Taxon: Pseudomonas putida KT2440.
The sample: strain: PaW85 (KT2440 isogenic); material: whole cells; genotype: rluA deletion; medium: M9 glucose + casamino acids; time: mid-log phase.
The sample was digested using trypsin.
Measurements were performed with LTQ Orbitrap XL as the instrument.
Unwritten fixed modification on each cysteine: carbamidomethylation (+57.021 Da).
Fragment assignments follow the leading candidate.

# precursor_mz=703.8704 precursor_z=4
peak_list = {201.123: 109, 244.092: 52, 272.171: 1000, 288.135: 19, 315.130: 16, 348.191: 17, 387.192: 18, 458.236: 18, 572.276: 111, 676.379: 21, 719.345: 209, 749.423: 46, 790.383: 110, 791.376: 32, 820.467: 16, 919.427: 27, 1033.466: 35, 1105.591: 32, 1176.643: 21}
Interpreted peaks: 272.171 [y2], 458.236 [y4], 572.276 [y5], 719.345 [y6], 790.383 [y7], 919.427 [y8], 1033.466 [y9], 201.123 [b2], 348.191 [b3], 244.092 [internal NE], 315.130 [internal NEA]
Shortlist:
  SLFSAVELAPRDPILGLNEAFNADPR | strong, 90%
Mods: none | Formula: C126H198N34O39 | Calculated monoisotopic mass: 2811.4555 Da | Taxon: Pseudomonas putida | Neutral mass: 2811.452 Da | Order not shown by the fragments: S1-L2, S4-L17, A23-D24, P25-R26